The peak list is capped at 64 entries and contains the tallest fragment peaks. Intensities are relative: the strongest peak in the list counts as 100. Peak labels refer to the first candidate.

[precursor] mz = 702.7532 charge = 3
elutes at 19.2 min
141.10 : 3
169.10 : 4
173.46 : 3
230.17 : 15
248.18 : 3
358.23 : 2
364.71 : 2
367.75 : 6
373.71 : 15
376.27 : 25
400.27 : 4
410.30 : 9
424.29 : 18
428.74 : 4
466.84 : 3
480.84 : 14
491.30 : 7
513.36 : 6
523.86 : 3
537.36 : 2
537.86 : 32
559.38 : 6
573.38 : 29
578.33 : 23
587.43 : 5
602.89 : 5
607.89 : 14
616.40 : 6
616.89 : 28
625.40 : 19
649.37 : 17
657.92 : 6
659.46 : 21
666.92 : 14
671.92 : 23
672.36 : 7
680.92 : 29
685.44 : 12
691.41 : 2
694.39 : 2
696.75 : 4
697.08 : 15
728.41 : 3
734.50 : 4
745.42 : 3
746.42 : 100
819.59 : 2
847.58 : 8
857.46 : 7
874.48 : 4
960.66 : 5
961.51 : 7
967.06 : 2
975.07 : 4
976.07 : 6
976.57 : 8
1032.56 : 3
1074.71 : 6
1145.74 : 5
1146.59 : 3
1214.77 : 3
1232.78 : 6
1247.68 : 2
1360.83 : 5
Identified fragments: 141.10: internal-PA-CO | 169.10: internal-PA | 230.17: tag ion | 364.71: y5-H2O²⁺ | 367.75: b2²⁺ | 373.71: y5²⁺ | 376.27: y1 | 424.29: b3²⁺ | 428.74: y6-H2O²⁺ | 480.84: b4²⁺ | 491.30: y2 | 537.86: b5²⁺ | 573.38: b6²⁺ | 578.33: y3 | 587.43: b1 | 607.89: b7-H2O²⁺ | 616.89: b7²⁺ | 649.37: y4 | 671.92: b8-H2O²⁺ | 680.92: b8²⁺ | 696.75: precursor-H2O³⁺ | 697.08: precursor-NH3³⁺ | 728.41: y5-H2O | 734.50: b2 | 746.42: y5 | 819.59: a3 | 847.58: b3 | 857.46: y6-NH3 | 874.48: y6 | 960.66: b4 | 961.51: y7 | 1032.56: y8 | 1074.71: b5 | 1145.74: b6 | 1146.59: y9 | 1214.77: b7-H2O | 1232.78: b7 | 1360.83: b8
Candidates:
- [TMT6plex]-K[TMT6plex]FIINASQPASDK[TMT6plex] (confidence 99%)
PTMs: a TMT 6/10/11-plex tag on the N-terminus, a TMT 6/10/11-plex tag on K1 and a TMT 6/10/11-plex tag on K13
Chemical formula: C87[13C]12H163N20[15N]3O26
Monoisotopic mass: 2105.2453 Da
Share of listed intensity explained: 76%
Bonds covered: 12 of 12
From protein: 60S ribosomal protein L22-like protein (CTHT_0052850, G0SDS8)
Location: 20-32
Taxon: Chaetomium thermophilum
Neutral mass: 2105.238 Da

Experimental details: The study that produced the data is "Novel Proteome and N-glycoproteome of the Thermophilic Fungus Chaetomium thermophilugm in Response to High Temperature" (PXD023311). Source organism: Thermochaetoides thermophila. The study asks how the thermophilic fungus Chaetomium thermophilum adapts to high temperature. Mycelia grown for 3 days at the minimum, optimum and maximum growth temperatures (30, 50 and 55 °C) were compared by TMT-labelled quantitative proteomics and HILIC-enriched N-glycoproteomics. Recorded for this sample: strain: CGMCC 3.17990; material: mycelium; medium: CCM medium; time: 3 days growth; temperature: 30, 50 and 55 °C mixed in one TMT set; fraction: 6. The sample was digested using trypsin. Measured on Q Exactive Plus (HCD).